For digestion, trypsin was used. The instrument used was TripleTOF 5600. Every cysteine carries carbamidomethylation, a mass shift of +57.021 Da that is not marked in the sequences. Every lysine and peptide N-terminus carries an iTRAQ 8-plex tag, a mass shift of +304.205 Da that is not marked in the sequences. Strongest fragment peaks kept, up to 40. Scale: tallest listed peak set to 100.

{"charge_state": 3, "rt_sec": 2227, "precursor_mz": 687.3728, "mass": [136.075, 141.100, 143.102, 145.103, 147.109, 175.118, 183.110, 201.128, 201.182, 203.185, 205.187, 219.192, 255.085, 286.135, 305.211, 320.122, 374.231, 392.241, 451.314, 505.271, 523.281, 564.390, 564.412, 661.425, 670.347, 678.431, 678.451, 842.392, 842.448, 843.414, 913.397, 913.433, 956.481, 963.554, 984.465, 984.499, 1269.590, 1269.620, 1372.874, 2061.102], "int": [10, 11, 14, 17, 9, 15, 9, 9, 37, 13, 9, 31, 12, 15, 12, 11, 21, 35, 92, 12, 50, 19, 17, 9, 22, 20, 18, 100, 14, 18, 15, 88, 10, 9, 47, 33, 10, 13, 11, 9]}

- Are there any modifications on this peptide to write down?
  No modification to report.

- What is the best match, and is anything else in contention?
  SMFGDAALGDLNIK
Estimated confidence: high, 99%

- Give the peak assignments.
  842.392 -> b5 | 451.314 -> y1 | 913.433 -> b6 | 523.281 -> b2 | 984.465 -> b7 | 392.241 -> b1 | 670.347 -> b3 | 564.390 -> y2 | 678.451 -> y3 | 286.135 -> LGD internal | 505.271 -> b2-H2O | 305.211 -> tag ion | 320.122 -> FGD internal | 1269.590 -> b10 | 963.554 -> y6

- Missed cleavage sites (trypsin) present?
  Missed sites: 0.